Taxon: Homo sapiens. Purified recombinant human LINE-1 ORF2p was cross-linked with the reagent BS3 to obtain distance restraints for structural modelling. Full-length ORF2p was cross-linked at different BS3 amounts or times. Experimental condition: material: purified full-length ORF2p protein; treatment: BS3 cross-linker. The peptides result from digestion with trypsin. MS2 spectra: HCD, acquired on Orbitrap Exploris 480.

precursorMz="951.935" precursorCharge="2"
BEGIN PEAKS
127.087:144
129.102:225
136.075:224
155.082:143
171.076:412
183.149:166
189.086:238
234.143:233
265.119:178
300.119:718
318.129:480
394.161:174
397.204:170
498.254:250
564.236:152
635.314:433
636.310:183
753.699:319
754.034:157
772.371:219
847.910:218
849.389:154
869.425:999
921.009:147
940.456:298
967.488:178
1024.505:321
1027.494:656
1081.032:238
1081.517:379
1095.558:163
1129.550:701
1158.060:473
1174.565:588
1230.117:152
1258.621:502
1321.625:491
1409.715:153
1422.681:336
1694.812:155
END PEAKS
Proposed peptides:
  STEYTFFSAPHHTYSK, 0.99
Mods: none | Matched intensity: 61% | Cleavages seen: 13 of 15 | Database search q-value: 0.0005 | Order not shown by the fragments: S1-T2, S15-K16
Explained peaks: 129.102 y1-H2O, 136.075 imm Y, 171.076 b2-H2O, 189.086 b2, 234.143 y2, 265.119 int YT, 300.119 b3-H2O, 318.129 b3, 394.161 int TEY, 397.204 y3, 498.254 y4, 564.236 b5-H2O, 635.314 y5, 772.371 y6, 849.389 y14-NH3²⁺, 869.425 y7, 940.456 y8, 1027.494 y9, 1174.565 y10, 1321.625 y11, 1422.681 y12